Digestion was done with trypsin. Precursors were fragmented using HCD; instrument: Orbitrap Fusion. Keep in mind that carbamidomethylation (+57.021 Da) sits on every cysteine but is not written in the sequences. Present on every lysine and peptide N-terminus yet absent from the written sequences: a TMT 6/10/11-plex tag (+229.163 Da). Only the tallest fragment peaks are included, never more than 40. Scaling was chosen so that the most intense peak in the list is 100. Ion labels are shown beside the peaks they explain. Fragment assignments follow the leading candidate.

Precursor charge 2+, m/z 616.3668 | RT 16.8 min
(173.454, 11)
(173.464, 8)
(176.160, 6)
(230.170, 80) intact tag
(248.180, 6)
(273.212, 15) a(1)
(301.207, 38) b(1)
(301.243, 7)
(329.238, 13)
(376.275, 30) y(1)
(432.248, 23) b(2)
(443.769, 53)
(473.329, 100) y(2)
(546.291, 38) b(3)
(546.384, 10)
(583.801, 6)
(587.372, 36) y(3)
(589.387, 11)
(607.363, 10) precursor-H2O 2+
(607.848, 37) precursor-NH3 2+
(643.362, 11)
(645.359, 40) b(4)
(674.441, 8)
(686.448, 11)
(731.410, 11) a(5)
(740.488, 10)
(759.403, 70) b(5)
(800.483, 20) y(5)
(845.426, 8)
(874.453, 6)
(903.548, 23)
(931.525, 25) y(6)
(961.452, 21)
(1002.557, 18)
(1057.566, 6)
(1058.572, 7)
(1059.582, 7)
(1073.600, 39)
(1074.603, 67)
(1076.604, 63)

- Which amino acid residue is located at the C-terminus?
  Lysine, symbol K.

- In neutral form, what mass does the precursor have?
  In daltons, 1230.719, from (m/z − 1.00728) × 2.

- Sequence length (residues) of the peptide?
  7 residues in total.

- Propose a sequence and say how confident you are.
  - AMNVNPK	0.99

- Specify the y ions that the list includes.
  y1, y2, y3, y5 and y6.

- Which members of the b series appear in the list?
  b1, b2, b3, b4 and b5.

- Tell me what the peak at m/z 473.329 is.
  m/z 473.329 = y(2); the last 2 residues (PK), charge 1+.

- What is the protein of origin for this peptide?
  Mitochondria-eating protein (SPATA18, Q8TC71), residues 398 to 404.